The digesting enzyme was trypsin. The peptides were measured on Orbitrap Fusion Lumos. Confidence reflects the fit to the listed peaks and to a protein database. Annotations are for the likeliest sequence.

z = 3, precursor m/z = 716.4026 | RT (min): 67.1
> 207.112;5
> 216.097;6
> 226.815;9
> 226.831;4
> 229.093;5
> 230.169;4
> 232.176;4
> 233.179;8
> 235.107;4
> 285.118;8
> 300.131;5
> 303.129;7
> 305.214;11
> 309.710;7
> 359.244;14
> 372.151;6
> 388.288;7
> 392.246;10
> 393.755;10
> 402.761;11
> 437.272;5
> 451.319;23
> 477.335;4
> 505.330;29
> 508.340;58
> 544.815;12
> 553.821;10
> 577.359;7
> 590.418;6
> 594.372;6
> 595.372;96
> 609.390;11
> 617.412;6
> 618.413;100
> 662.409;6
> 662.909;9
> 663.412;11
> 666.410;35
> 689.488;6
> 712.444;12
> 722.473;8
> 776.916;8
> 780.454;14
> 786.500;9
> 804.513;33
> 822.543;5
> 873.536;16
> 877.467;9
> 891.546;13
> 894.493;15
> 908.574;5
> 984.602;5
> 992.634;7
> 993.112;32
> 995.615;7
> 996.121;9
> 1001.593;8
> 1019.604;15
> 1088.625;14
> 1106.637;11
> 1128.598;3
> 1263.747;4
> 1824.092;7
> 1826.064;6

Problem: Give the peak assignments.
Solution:
  451.319 y1 +K(+304.21)
  508.340 y2 +G
  595.372 y3 +S
  666.410 y4 +A
  780.454 y5 +N
  894.493 y6 +N
  1128.598 y8 +SF
  392.246 b1 +(+304.21)-S
  505.330 b2 +L
  618.413 b3 +L
  804.513 b5 +VS
  891.546 b6 +S
  1019.604 b7 +Q
  1106.637 b8 +S
  577.359 y3-H2O
  877.467 y6-NH3
  786.500 b5-H2O
  873.536 b6-H2O
  1001.593 b7-H2O
  1088.625 b8-H2O
  477.335 a2
  590.418 a3
  207.112 internal SF-CO
  216.097 internal SQ
  229.093 internal NN
  235.107 internal SF
  285.118 internal SSQ-H2O
  300.131 internal NNA
  303.129 internal SSQ
  305.214 cleaved tag

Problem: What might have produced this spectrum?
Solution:
  (+304.21)-SLLVSSQSFNNASGK(+304.21), high

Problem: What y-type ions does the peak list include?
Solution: y1, y2, y3, y4, y5, y6 and y8.

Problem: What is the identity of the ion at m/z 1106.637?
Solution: For m/z 1106.637, the assignment is b8: the first 8 residues (SLLVSSQS), charge 1+.

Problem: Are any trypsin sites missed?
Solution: No, none.

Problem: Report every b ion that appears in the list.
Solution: b1, b2, b3, b5, b6, b7 and b8.